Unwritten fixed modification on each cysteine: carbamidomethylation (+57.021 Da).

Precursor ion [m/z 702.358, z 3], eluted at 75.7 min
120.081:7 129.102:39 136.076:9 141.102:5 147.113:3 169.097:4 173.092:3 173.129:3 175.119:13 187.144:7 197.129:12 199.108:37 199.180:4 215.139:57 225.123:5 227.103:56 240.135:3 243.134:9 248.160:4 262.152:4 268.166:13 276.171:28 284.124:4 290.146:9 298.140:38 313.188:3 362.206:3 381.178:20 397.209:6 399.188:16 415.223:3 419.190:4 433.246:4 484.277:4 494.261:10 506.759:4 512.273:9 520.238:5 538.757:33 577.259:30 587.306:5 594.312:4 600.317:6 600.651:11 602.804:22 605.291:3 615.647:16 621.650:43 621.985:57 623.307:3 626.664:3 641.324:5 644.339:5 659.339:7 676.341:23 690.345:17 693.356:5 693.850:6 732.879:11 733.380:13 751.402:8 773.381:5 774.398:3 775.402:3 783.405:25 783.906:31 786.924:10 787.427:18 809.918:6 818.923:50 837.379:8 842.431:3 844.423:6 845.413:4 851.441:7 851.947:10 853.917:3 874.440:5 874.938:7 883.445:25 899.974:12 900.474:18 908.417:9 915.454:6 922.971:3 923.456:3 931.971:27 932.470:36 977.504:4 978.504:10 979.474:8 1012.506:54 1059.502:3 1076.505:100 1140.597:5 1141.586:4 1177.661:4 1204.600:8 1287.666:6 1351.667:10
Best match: ELPEATIFKPAAM[+15.9949]IGTEDR
Chance of being right: 99%
Alternative assignments: none in contention
PTMs: oxidation on M13; Elemental formula: C92H149N23O31S; Monoisotopic mass: 2104.0511 Da; Share of listed intensity explained: 71%; Protein: NAD-dependent epimerase/dehydratase domain-containing protein (KIW84_061756, A0A9D4W523); Residues: 223-241; Neutral mass: 2104.052 Da; Residues the ladder does not order: E1-L2, P10-A11
Annotated peaks: {"imm(F)": 120.081, "y1": 175.119, "a2": 215.139, "b2-H2O": 225.123, "internal-PAA": 240.135, "b2": 243.134, "y2": 290.146, "internal-PEA": 298.140, "internal-TIF": 362.206, "internal-PEAT": 399.188, "internal-EATI": 415.223, "y3": 419.190, "internal-ATIF": 433.246, "y10-CH4SO 2+": 506.759, "internal-PEATI": 512.273, "y4": 520.238, "y10 2+": 538.757, "y5": 577.259, "y11 2+": 602.804, "y17 3+": 621.650, "y17 3+ isotope": 621.985, "b6-H2O": 623.307, "y12-CH4SO 2+": 644.339, "internal-PEATIF": 659.339, "y12 2+": 676.341, "y6": 690.345, "y13 2+": 732.879, "y13 2+ isotope": 733.380, "y14-CH4SO 2+": 751.402, "y7-CH4SO": 773.381, "y14-H2O 2+": 774.398, "y14 2+": 783.405, "y14 2+ isotope": 783.906, "y15-CH4SO 2+": 786.924, "y15-CH4SO 2+ isotope": 787.427, "y15-H2O 2+": 809.918, "y15 2+": 818.923, "y7": 837.379, "y8-CH4SO": 844.423, "y16-CH4SO 2+": 851.441, "y16-CH4SO 2+ isotope": 851.947, "y16-H2O 2+": 874.440, "y16-NH3 2+": 874.938, "y16 2+": 883.445, "y17-CH4SO 2+": 899.974, "y17-CH4SO 2+ isotope": 900.474, "y8": 908.417, "y9-CH4SO": 915.454, "y17-H2O 2+": 922.971, "y17-NH3 2+": 923.456, "y17 2+": 931.971, "y17 2+ isotope": 932.470, "y10-CH4SO": 1012.506, "y10": 1076.505, "y11-CH4SO": 1140.597, "y11": 1204.600, "y12-CH4SO": 1287.666, "y12": 1351.667}

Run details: The sample was obtained from Lathyrus oleraceus. Protease for the digest: trypsin. The spectra were recorded on Orbitrap Eclipse.